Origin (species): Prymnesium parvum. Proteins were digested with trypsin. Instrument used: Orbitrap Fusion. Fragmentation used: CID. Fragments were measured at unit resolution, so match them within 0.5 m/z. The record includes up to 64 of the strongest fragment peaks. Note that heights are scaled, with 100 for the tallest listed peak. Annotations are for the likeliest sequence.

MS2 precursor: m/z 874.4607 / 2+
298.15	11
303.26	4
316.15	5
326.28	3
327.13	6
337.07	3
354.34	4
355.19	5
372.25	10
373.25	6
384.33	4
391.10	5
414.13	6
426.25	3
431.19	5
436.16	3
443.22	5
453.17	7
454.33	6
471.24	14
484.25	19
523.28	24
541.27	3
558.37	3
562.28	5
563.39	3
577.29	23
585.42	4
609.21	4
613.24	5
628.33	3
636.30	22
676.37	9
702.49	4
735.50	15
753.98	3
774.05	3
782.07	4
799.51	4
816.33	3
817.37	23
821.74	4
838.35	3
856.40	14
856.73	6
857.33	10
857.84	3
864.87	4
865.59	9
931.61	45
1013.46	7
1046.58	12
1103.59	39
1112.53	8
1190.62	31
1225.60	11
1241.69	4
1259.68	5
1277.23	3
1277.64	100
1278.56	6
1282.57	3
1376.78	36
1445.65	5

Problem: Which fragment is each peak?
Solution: 303.26 [y3], 523.28 [y5], 636.30 [y6], 735.50 [y7], 931.61 [y9], 1046.58 [y10], 1103.59 [y11], 1190.62 [y12], 1277.64 [y13], 1376.78 [y14], 774.05 [y16++], 372.25 [b4], 471.24 [b5], 558.37 [b6], 817.37 [b9], 1013.46 [b11], 1112.53 [b12], 1225.60 [b13], 1282.57 [b14], 1445.65 [b15], 1259.68 [y13-H2O], 355.19 [b4-NH3], 453.17 [b5-H2O], 541.27 [b6-NH3], 628.33 [b7-NH3], 443.22 [a5], 865.59 [precursor-H2O++], 1278.56 [y13 isotope]

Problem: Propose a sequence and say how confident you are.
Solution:
#1 SNGLVSSGDPVVLGYGVK: 99%